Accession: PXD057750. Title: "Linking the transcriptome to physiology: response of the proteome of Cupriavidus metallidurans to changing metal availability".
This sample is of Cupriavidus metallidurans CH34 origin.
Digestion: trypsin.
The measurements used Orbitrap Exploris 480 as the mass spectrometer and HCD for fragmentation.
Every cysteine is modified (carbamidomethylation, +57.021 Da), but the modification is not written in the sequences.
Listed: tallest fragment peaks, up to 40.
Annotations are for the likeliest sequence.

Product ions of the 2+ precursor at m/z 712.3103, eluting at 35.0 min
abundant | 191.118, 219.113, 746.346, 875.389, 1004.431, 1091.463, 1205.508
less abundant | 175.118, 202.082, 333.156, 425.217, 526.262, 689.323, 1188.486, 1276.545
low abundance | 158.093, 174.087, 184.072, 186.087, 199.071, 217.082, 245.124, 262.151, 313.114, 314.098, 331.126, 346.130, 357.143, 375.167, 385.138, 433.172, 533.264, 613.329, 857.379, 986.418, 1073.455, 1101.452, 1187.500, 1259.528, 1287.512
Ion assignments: 175.118 is y1 +R; 262.151 is y2 +S; 425.217 is y3 +Y; 526.262 is y4 +T; 689.323 is y5 +Y; 746.346 is y6 +G; 875.389 is y7 +E; 1004.431 is y8 +E; 1091.463 is y9 +S; 1205.508 is y10 +N; 1276.545 is y11 +A; 219.113 is b2 +FA; 333.156 is b3 +N; 158.093 is y1-NH3; 245.124 is y2-NH3; 857.379 is y7-H2O; 986.418 is y8-H2O; 1073.455 is y9-H2O; 1187.500 is y10-H2O; 1188.486 is y10-NH3; 191.118 is a2; 174.087 is int NS-CO; 184.072 is int NS-H2O; 186.087 is int AN; 199.071 is int SE-H2O; 202.082 is int NS; 217.082 is int SE; 313.114 is int NSE-H2O; 331.126 is int NSE
Suggested sequence: FANSEEGYTYSR
Confidence: almost certain, 99%
Modified residues: none | Mass error: +0.6 ppm | Cleavages seen: 11 of 11 | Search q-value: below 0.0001 | Taxon: Cupriavidus metallidurans | Measured neutral mass: 1422.606 Da | Order taken from the database: none